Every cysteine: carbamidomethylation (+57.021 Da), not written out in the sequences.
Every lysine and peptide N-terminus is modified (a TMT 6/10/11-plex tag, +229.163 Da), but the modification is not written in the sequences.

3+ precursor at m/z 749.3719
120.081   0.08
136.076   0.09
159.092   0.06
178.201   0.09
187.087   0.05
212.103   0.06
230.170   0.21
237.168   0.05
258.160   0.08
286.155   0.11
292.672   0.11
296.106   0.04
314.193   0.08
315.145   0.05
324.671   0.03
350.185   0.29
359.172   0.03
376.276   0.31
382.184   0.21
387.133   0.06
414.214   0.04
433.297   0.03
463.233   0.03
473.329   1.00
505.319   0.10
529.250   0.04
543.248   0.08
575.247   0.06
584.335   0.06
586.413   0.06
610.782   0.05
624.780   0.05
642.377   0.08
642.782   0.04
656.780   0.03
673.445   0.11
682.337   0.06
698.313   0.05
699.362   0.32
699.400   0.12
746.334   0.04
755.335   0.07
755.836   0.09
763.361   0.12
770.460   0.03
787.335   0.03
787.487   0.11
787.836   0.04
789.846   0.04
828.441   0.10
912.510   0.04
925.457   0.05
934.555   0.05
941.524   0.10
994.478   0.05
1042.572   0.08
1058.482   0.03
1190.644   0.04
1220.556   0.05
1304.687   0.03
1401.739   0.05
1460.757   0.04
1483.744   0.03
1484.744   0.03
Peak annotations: [(376.276, "y1"), (473.329, "y2"), (237.168, "y2++"), (586.413, "y3"), (673.445, "y4"), (787.487, "y5"), (934.555, "y6"), (1483.744, "y10"), (324.671, "b3++"), (763.361, "b4"), (382.184, "b4++"), (575.247, "b7++"), (656.780, "b8++"), (787.335, "b10++"), (770.460, "y5-NH3"), (584.335, "b3-CH4SO"), (699.362, "b4-CH4SO"), (746.334, "b4-NH3"), (925.457, "b6-CH4SO"), (387.133, "internal PEC"), (120.081, "Imm-F"), (136.076, "Imm-Y"), (230.170, "intact tag"), (787.836, "b10++ isotope"), (1484.744, "y10 isotope")]
Top hit: RM[+15.9949]DDPECYFNSLPK
Confidence in the match: high, 99%
Mods: oxidation on M2; Calculated monoisotopic mass: 2245.0913 Da; Matched intensity: 55%; Backbone bonds with an ion: 9 of 13; Organism: Mus musculus

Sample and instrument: The sample was sourced from Mus musculus. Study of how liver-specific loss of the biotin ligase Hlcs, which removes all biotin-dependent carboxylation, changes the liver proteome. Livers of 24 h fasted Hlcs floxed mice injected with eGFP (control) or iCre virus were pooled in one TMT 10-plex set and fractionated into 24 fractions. The sample: run type: fraction series; material: liver; genotype: Hlcs floxed; time: 24 h fasted; tmt mix: eGFP-injected control and iCre-injected Hlcs liver knockout; fraction: 1. The digestion used trypsin. The spectra come from Orbitrap Fusion Lumos, and fragmentation was by HCD.